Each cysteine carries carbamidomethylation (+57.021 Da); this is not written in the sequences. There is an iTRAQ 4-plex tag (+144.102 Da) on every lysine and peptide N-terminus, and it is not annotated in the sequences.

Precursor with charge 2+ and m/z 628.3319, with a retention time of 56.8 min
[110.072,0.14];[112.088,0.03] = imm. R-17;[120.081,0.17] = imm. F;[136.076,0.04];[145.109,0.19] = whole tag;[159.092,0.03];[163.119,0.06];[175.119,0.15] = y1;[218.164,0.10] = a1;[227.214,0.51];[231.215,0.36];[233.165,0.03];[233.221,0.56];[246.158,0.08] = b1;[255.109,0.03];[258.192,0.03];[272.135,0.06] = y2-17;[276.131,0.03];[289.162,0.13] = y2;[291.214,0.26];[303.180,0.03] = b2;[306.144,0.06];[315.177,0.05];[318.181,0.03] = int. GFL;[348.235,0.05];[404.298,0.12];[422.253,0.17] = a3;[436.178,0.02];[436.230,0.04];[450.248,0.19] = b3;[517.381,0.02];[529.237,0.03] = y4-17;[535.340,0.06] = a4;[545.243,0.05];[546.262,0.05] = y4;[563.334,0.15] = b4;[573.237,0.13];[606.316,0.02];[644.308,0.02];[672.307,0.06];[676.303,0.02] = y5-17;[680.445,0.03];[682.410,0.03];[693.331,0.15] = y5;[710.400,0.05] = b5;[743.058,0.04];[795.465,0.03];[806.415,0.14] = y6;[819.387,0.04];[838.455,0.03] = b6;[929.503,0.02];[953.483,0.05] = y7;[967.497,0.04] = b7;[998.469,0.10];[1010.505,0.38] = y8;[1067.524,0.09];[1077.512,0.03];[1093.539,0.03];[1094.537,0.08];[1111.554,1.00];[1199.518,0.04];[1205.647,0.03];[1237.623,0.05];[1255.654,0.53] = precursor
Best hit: TGFLFQENR
Estimated probability: 0.99
Other contenders: n/a
PTMs: only the fixed ones
Calculated mass: 1254.6479 Da
Mass error: +1.1 ppm
Backbone bonds with an ion: 8 of 8
Species: Neisseria gonorrhoeae

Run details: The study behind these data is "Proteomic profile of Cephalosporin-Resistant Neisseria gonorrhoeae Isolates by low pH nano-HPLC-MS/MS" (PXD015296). The biological material was derived from Neisseria gonorrhoeae. Proteins were digested with trypsin. Instrument: Q Exactive.